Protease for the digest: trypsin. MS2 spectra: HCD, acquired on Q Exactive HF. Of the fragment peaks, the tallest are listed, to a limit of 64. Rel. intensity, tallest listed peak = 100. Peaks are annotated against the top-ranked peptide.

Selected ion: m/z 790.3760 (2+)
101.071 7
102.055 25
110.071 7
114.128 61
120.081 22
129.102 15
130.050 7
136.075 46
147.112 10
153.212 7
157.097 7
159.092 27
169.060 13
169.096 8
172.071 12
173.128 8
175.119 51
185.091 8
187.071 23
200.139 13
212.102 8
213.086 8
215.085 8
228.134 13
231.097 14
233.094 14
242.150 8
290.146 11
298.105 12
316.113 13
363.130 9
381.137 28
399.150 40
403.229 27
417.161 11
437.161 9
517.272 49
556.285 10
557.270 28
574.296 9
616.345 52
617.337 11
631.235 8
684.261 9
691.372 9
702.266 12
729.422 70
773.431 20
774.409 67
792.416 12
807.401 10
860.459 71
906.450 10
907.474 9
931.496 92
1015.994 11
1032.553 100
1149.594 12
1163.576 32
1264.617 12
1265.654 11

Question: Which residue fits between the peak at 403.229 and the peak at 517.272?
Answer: Difference 114.043, in line with asparagine (N) (residue mass 114.043).

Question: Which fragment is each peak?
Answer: 102.055 is a1, 169.060 is b2-H2O, 175.119 is y1, 187.071 is b2, 200.139 is internal-NI-CO, 213.086 is internal-ET-H2O, 215.085 is internal-TM-H2O, 228.134 is internal-NI, 231.097 is internal-ET, 233.094 is internal-TM, 290.146 is y2, 298.105 is b3-H2O, 316.113 is b3, 399.150 is b4-H2O, 403.229 is y3, 417.161 is b4, 517.272 is y4, 616.345 is y5, 631.235 is b6-H2O, 702.266 is b7-H2O, 729.422 is y6, 860.459 is y7, 931.496 is y8, 1032.553 is y9, 1163.576 is y10, 1264.617 is y11

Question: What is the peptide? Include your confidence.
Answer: EGETMTAMIVNIDR
P(correct): 99%
Other candidates: none

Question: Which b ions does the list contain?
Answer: b2, b3 and b4.